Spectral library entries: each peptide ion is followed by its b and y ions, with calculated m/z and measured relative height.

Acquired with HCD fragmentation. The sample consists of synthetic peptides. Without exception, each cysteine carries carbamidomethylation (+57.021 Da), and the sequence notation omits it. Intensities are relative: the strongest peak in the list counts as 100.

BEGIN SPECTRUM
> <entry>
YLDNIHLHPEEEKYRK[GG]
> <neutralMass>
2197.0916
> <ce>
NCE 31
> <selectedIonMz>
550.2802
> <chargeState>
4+
277.155	9 b_2
354.711	2 y_4^2
398.203	3 y_8^3
419.233	3 y_5^2
443.890	2 y_9^3
483.754	3 y_6^2
527.271	9 y_11^3
564.965	7 y_12^3
596.801	64 y_8^2
602.980	13 y_13^3
641.322	100 y_14^3
665.331	31 y_9^2
679.017	45 y_15^3
708.415	4 y_4
721.873	16 y_10^2
790.402	41 y_11^2
837.458	4 y_5
846.944	9 y_12^2
903.966	6 y_13^2
961.479	8 y_14^2
966.500	6 y_6
1095.543	4 y_7
1192.596	15 y_8
END SPECTRUM

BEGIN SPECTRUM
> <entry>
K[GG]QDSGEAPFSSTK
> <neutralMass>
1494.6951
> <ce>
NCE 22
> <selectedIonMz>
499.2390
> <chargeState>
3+
315.646	1 b_5^2
333.676	96 y_6^2
335.193	1 y_3
369.195	19 y_7^2
371.204	2 b_2
380.167	17 b_6^2
415.686	15 b_7^2
422.225	5 y_4
464.212	2 b_8^2
486.231	2 b_3
569.293	12 y_5
573.263	4 b_4
630.284	10 b_5
666.346	100 y_6
737.383	12 y_7
759.327	56 b_6
830.364	39 b_7
866.425	2 y_8
923.447	1 y_9
END SPECTRUM

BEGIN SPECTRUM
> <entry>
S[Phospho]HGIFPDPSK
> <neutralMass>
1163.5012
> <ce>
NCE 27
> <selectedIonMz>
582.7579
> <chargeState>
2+
147.113	18 y_1
234.145	9 y_2
305.065	16 b_2
331.198	100 y_3
362.086	7 b_3
475.170	14 b_4
499.259	3 y_9^2
543.277	20 y_5
622.238	9 b_5
690.346	22 y_6
803.430	11 y_7
834.318	16 b_7
860.451	24 y_8
END SPECTRUM

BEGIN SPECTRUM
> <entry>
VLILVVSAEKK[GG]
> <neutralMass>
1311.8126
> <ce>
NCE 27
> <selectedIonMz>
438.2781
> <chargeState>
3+
213.160	76 b_2
261.156	8 y_1
326.244	33 b_3
338.685	3 y_5^2
388.219	6 y_6^2
389.251	11 y_2
437.753	6 y_7^2
439.328	15 b_4
518.293	15 y_3
538.396	10 b_5
550.837	2 y_9^2
589.330	26 y_4
676.362	100 y_5
775.431	66 y_6
874.499	38 y_7
987.583	11 y_8
END SPECTRUM

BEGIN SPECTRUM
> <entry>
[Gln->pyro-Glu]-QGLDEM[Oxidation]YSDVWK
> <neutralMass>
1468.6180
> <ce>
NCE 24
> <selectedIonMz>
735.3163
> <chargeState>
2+
147.113	55 y_1
282.145	16 b_3
333.192	97 y_2
397.172	53 b_4
432.261	22 y_3
472.713	5 y_7^2
526.214	48 b_5
537.234	11 y_8^2
547.287	36 y_4
594.747	18 y_9^2
634.320	89 y_5
651.290	12 y_10^2
673.250	71 b_6
797.383	100 y_6
836.313	22 b_7
923.345	8 b_8
944.418	65 y_7
1038.372	13 b_9
1073.461	24 y_8
1137.440	13 b_10
1188.488	6 y_9
1323.520	6 b_11
END SPECTRUM